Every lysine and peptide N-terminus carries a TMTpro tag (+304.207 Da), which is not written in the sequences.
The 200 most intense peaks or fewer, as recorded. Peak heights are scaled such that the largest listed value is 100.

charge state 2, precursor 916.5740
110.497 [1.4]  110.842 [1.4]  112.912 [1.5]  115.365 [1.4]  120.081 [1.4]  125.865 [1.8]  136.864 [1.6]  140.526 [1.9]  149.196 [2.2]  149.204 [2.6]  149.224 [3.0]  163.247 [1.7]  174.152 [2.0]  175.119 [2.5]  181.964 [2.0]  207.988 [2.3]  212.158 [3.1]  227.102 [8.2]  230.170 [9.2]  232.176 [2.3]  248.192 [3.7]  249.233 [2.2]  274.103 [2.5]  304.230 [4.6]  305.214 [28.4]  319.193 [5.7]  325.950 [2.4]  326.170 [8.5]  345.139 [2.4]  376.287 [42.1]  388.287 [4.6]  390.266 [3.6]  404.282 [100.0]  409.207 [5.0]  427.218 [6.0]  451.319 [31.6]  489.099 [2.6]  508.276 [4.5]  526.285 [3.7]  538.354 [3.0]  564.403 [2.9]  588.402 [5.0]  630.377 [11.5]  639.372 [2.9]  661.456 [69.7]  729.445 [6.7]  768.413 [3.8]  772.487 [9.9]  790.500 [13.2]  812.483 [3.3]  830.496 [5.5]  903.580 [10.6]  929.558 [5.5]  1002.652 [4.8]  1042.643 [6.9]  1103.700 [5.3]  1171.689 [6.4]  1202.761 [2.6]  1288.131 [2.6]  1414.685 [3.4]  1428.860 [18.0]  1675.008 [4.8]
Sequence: VPEVTVLEPLK
Confidence in the match: 0.99
Modified residues: only the fixed ones
Chemical formula: C73[13C]14H148N14[15N]4O23
Monoisotopic mass: 1831.1316 Da
Precursor mass error: +1.0 ppm
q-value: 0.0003
Protein: Obscurin (Obscn, A2AAJ9)
Residues: 5193-5203
Precursor neutral mass: 1831.133 Da
Order taken from the database: P2-E3
Ion assignments:
ion	m/z
y1+	451.319
y2+	564.403
y3+	661.456
y4+	790.500
y5+	903.580
y6+	1002.652
y7+	1103.700
y8+	1202.761
y10+	1428.860
b1+	404.282
b3+	630.377
b4+	729.445
b5+	830.496
b6+	929.558
b7+	1042.643
b8+	1171.689
y4-H2O+	772.487
b5-H2O+	812.483
a1+	376.287
internal PE	227.102
internal PEV	326.170
internal PEVT	427.218
internal PEVTV	526.285
internal PEVTVL	639.372
intact tag	305.214

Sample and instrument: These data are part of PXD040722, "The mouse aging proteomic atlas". The sample was prepared from Mus musculus. Sample conditions: strain: C57BL/6J; genotype: wild type; mixed in run: ages 6, 15, 24 and 30 months. Proteins were subjected to digestion with trypsin. The mass spectrometer used for acquisition was Orbitrap Fusion Lumos.